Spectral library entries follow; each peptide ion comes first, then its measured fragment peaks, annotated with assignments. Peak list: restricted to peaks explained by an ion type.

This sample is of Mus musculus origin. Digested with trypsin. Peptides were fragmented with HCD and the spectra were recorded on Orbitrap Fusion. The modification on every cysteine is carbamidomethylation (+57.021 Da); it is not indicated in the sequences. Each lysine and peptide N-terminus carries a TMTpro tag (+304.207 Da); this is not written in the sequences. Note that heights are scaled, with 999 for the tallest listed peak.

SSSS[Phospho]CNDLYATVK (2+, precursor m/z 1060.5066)
305.215: 258 tag ion,
392.247: 298 b1,
451.282: 88 a2,
451.320: 999 y1,
479.279: 215 b2,
491.296: 87 y6-NH3²⁺,
550.389: 340 y2,
566.311: 92 b3,
635.333: 211 b4-H3PO4,
651.436: 516 y3,
722.474: 415 y4,
885.534: 242 y5,
998.624: 237 y6,
1052.002: 104 precursor-NH3²⁺,
1113.646: 161 y7
Posterior probability: 0.85

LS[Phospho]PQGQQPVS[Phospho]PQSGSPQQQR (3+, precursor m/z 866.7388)
169.134: 221 internal PV-CO,
175.119: 240 y1,
186.087: 208 internal QG,
197.129: 103 internal PV,
226.119: 189 internal PQ,
257.124: 79 internal QQ,
303.177: 98 y2,
364.128: 140 internal PVS[Phospho],
418.299: 244 b1,
431.236: 125 y3,
487.320: 767 b2-H3PO4,
556.781: 199 y10²⁺,
584.375: 80 b3-H3PO4,
585.295: 89 b2,
591.287: 429 y11-H3PO4²⁺,
640.822: 93 y12-H3PO4²⁺,
656.348: 771 y5,
689.346: 517 y13-H3PO4²⁺,
712.433: 258 b4-H3PO4,
738.336: 134 y13²⁺,
743.382: 274 y6,
769.456: 148 b5-H3PO4,
782.410: 93 a4,
800.402: 498 y7,
810.414: 221 b4,
887.433: 999 y8,
897.513: 295 b6-H3PO4,
995.484: 270 b6,
998.470: 121 y9-NH3,
1015.488: 254 y9,
1025.571: 524 b7-H3PO4,
1112.545: 653 y10,
1123.548: 464 b7,
1181.571: 198 y11-H3PO4,
1280.639: 161 y12-H3PO4,
1377.685: 784 y13-H3PO4
Posterior probability: 0.99